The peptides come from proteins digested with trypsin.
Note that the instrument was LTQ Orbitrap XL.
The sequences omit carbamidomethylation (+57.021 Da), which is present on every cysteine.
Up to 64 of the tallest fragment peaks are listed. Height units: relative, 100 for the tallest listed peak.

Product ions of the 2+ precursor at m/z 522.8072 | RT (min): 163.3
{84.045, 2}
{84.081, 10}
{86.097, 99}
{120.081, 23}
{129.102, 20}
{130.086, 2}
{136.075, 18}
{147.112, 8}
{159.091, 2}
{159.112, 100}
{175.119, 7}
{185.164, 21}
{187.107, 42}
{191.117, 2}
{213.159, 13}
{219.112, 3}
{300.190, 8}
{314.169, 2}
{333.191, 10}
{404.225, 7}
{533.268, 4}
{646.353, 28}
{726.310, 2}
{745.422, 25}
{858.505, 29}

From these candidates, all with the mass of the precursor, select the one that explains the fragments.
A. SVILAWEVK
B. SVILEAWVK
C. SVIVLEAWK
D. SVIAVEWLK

C, that is, SVIVLEAWK. Count the b and y ions that match: 5 for A, 5 for B, 9 for C and 5 for D.

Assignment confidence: 0.99
Peak assignments:
m/z 147.112: y1
m/z 333.191: y2
m/z 404.225: y3
m/z 533.268: y4
m/z 646.353: y5
m/z 745.422: y6
m/z 858.505: y7
m/z 187.107: b2
m/z 300.190: b3
m/z 129.102: y1-H2O
m/z 130.086: y1-NH3
m/z 159.112: a2
m/z 185.164: VI-CO internal
m/z 213.159: VI internal
m/z 314.169: LEA internal
m/z 84.045: immonium E-H2O
m/z 84.081: immonium K-NH3
m/z 86.097: immonium L/I
m/z 159.091: immonium W